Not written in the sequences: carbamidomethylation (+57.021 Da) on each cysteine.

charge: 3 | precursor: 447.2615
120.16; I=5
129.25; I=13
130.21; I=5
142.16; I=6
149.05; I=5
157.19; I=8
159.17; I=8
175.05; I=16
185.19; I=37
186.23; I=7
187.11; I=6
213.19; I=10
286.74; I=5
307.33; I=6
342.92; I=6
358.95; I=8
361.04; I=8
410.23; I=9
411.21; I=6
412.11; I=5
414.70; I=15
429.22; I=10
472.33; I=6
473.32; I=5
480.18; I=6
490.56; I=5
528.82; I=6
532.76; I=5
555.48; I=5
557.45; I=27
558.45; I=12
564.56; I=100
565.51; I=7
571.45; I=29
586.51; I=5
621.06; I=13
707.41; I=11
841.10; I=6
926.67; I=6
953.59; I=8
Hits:
- VIAIDRDPTAIR - high
PTMs: none
Molecular formula: C58H102N18O18
Monoisotopic mass: 1338.7619 Da
Error: +0.5 ppm
Bond coverage: 7 of 11
Source protein: Ribosomal RNA small subunit methyltransferase H (rsmH, A9VW37)
Residues: 63-74
Taxon: Methylorubrum extorquens
Neutral mass: 1338.763 Da
Order not fixed by the main ion series: R6-D7, P8-I11
Peaks accounted for: 157.19 -> y1-H2O | 175.05 -> y1 | 185.19 -> a2 | 213.19 -> b2 | 414.70 -> y7²⁺ | 472.33 -> y8²⁺ | 528.82 -> y9²⁺ | 555.48 -> y10-H2O²⁺ | 557.45 -> y5 | 558.45 -> y5 isotope | 564.56 -> y10²⁺ | 621.06 -> y11²⁺

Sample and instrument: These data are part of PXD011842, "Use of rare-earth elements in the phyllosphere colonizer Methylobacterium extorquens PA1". The sample originates from Methylorubrum extorquens PA1. Sample details: strain: PA1; material: bacterial cells. The digest was prepared with trypsin. Instrument and fragmentation method: Orbitrap Fusion, HCD. MS2 resolution: low (0.5 m/z tolerance).